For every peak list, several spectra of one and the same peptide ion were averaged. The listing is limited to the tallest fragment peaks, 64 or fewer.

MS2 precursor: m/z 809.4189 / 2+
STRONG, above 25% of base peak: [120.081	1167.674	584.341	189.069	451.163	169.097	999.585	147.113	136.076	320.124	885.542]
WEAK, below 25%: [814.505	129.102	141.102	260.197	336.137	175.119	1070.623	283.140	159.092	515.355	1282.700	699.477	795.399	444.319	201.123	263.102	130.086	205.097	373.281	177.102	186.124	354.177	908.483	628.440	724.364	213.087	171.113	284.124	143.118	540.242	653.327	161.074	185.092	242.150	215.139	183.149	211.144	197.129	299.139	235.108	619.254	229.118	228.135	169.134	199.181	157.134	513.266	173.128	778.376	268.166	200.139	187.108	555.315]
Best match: MGFDPANADALAALLK
Conf.: confident
Protein: Exoribonuclease 2 (rnb, P30850); Position in protein: 417-432; Order not shown by the fragments: M1-G2
Peak annotations: imm. F (120.081), y1-H2O (129.102), y1-NH3 (130.086), internal PA-CO (141.102), y1 (147.113), a2 (161.074), internal PA (169.097), internal GF-CO (177.102), internal DP-CO (185.092), b2 (189.069), internal GF (205.097), internal DP (213.087), internal FD-CO (235.108), y2 (260.197), internal FD (263.102), internal PAN (283.140), internal DPA (284.124), internal GFD (320.124), b3 (336.137), internal PANA (354.177), y3 (373.281), y4 (444.319), b4 (451.163), y5 (515.355), internal PANADA (540.242), y12^2 (584.341), b6 (619.254), y6 (628.440), y7 (699.477), y8 (814.505), y9 (885.542), y10 (999.585), y11 (1070.623), y12 (1167.674), y13 (1282.700)

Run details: Organism of origin: Escherichia coli. Ion dissociation was performed by HCD.